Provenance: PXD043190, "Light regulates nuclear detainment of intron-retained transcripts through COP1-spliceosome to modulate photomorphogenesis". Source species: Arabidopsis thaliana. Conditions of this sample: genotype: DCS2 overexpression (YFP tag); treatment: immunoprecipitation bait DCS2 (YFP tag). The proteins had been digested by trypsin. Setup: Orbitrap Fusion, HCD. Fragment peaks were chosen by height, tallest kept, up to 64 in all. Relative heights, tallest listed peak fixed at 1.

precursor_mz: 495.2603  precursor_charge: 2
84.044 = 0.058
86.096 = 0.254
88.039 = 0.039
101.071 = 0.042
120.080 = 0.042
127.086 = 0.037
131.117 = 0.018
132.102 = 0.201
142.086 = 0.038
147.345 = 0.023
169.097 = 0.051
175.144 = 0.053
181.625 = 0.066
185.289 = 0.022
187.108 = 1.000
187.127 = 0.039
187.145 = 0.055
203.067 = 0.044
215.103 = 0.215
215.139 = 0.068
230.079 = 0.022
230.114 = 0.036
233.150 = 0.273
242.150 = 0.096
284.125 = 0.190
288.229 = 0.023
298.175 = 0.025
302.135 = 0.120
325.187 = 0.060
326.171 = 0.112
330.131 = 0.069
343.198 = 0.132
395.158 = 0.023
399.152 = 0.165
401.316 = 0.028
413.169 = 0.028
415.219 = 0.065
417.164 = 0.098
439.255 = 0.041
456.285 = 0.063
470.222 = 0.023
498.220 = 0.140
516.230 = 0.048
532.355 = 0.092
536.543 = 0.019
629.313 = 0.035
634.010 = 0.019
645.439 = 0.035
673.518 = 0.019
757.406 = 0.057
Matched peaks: 132.102 -> y1 | 233.150 -> y2 | 215.103 -> b2 | 330.131 -> b3 | 417.164 -> b4 | 516.230 -> b5 | 629.313 -> b6 | 215.139 -> y2-H2O | 343.198 -> y3-H2O | 456.285 -> y4-H2O | 757.406 -> y7-H2O | 399.152 -> b4-H2O | 498.220 -> b5-H2O | 88.039 -> a1 | 187.108 -> a2 | 302.135 -> a3 | 203.067 -> internal-DS | 230.114 -> internal-QT | 242.150 -> internal-LQ | 415.219 -> internal-DSVL | 84.044 -> immonium Q-NH3 | 86.096 -> immonium L/I | 101.071 -> immonium Q
Proposed peptides:
* DVDSVLQTL	confident, 99%
Chemical formula: C42H72N10O17
Share of listed intensity explained: 73%
Bond coverage: 7 of 8
Observed mass: 988.506 Da
Cleavage: one end was not made by the enzyme